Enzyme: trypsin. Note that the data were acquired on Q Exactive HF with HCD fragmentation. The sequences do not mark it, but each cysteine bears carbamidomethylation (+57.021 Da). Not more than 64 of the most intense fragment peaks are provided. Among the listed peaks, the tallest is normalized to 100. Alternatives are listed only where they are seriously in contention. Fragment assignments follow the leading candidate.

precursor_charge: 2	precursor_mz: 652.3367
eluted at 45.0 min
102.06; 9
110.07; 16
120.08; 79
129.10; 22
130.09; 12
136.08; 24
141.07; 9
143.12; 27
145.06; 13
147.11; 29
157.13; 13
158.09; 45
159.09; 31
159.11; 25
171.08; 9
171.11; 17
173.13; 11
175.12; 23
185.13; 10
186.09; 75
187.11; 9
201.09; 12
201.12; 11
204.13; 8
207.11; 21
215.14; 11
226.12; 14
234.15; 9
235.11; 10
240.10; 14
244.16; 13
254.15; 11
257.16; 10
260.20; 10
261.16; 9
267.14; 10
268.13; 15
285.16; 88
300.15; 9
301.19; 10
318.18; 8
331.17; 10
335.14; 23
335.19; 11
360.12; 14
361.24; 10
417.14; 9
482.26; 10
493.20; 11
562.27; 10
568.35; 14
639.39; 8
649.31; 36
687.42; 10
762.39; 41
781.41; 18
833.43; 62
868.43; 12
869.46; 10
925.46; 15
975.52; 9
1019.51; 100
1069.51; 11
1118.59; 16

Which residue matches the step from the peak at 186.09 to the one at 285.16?
It works out to 99.07, which fits valine (V) (residue mass 99.07).

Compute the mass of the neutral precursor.
Computed: 1302.659 Da. Method: (m/z − 1.00728) × 2.

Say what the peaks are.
{"y1": 175.12, "y4": 562.27, "y5": 649.31, "y6": 762.39, "y7": 833.43, "y8": 1019.51, "b2": 186.09, "b3": 285.16, "b3-H2O": 267.14, "b3-NH3": 268.13, "a2": 158.09, "a3": 257.16, "internal AV-CO": 143.12, "internal AL-CO": 157.13, "internal AV": 171.11, "internal LS-CO": 173.13, "internal AL": 185.13, "internal LS": 201.12, "immonium W": 159.09}

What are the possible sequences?
NAVWALSNLCR (confidence 90%)

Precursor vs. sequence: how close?
With a calculated m/z of 652.3324, the error comes to +6.6 ppm.

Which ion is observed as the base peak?
m/z 1019.51 corresponds to y8, i.e. the last 8 residues (WALSNLCR), charge 1+.